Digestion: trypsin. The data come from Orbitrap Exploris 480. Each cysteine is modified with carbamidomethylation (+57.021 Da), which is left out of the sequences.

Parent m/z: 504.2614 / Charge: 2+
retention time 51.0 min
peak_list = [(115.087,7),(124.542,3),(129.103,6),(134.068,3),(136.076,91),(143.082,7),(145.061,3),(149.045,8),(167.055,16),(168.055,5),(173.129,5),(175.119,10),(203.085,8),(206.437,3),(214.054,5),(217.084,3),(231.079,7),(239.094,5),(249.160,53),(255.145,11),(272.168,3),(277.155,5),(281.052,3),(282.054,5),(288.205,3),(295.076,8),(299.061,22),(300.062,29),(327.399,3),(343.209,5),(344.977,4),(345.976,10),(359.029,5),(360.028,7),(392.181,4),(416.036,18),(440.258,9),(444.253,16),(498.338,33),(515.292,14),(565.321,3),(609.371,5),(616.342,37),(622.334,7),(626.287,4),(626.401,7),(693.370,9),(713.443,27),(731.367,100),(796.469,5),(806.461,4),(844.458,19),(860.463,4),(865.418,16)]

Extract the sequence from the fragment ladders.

With m/z 504.2614 and charge 2+, the precursor has a neutral mass of 1006.508 Da.

From the C-terminus, the y series, with water plus one proton (19.018) as its origin:
y1 175.119: +156.101 = R
y2 272.168: +97.049 = P
y3 343.209: +71.041 = A
y4 444.253: +101.044 = T
y5 515.292: +71.039 = A
y6 616.342: +101.050 = T
y7 731.367: +115.025 = D
y8 844.458: +113.091 = L/I
Spacing between the final y ion and MH+: 163.06 = Y

Starting from a proton (1.007), the b series reads from the N-terminus:
b2 277.155: +276.148 = a mass that would fit L/I + Y
b3 392.181: +115.026 = D

matched_peptide = YLDTATAPR; calculated_mass = 1006.508 Da. Note that the steps do not separate L from I.

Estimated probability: 0.99
Assignments: y7 = 731.367, imm. Y = 136.076, a2 = 249.160, y6 = 616.342, y8 = 844.458, y4 = 444.253, y5 = 515.292, y2-NH3 = 255.145, y1 = 175.119, y3 = 343.209, b2 = 277.155, b3 = 392.181, y2 = 272.168